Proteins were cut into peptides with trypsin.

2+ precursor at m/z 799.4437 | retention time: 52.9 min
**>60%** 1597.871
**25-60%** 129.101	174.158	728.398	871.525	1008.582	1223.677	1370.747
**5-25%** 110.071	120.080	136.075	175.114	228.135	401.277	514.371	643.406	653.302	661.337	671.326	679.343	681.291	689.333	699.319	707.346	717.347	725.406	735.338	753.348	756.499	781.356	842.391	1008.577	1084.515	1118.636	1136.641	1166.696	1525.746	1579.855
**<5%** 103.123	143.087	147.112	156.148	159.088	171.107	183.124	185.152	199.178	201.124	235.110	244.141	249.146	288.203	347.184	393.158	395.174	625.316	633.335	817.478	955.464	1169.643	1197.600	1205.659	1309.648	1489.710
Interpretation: AGVFSQHDLEILLR, 0.90
Formula: C72H116N20O21
Theoretical neutral mass: 1596.8624 Da
Share of listed intensity explained: 52%
Cleavages seen: 10 of 13
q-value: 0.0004
Fragment matches: H immonium = 110.071, F immonium = 120.080, b3 = 228.135, y2 = 288.203, y4 = 514.371, y5 = 643.406, y6 = 756.499, b8 = 842.391, y7 = 871.525, b9 = 955.464, y8 = 1008.582, b10 = 1084.515, y9-H2O = 1118.636, y9 = 1136.641, b11 = 1197.600, y10-H2O = 1205.659, y10 = 1223.677, y11 = 1370.747, precursor = 1597.871